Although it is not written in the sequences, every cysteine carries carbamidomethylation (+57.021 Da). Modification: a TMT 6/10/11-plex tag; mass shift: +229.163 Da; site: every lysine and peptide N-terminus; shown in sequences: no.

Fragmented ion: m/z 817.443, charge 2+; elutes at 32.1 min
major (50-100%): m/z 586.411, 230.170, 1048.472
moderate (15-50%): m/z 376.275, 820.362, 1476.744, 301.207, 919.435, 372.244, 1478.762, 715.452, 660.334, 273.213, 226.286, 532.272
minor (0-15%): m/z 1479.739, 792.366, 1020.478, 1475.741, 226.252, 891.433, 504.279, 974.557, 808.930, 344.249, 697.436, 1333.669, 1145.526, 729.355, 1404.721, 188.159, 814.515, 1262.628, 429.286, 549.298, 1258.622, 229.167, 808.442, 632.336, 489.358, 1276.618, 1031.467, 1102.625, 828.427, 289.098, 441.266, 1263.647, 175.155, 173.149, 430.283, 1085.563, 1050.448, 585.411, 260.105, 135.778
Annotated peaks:
376.275: y1
489.358: y2
586.411: y3
715.452: y4
814.515: y5
974.557: y6
1102.625: y7
1262.628: y8
1333.669: y9
301.207: b1
372.244: b2
532.272: b3
660.334: b4
820.362: b5
919.435: b6
1048.472: b7
1145.526: b8
1258.622: b9
697.436: y4-H2O
273.213: a1
344.249: a2
504.279: a3
632.336: a4
792.366: a5
891.433: a6
1020.478: a7
808.442: p-H2O^2+
808.930: p-NH3^2+
260.105: int. CV
289.098: int. CQ
230.170: cleaved tag
Best candidate: AACQCVEPIK
Estimated probability: 99%
Molecular formula: C64[13C]8H122N16[15N]2O20S2
Calculated mass: 1632.8733 Da
Bonds covered: 9 of 9
Protein: Ribonucleases P/MRP protein subunit POP1 (POP1, Q99575)
Residues: 345-354
Order not shown by the fragments: none

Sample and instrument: The biological source of the sample is Homo sapiens. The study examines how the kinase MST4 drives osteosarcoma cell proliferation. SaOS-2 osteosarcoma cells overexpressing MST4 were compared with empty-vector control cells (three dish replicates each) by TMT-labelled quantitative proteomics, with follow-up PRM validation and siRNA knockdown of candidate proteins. Conditions of this sample: strain: SaOS-2; material: osteosarcoma cells; tmt mix: MST4 overexpression and empty vector control, three replicates each. Protease: trypsin. Acquired on Orbitrap Fusion with HCD.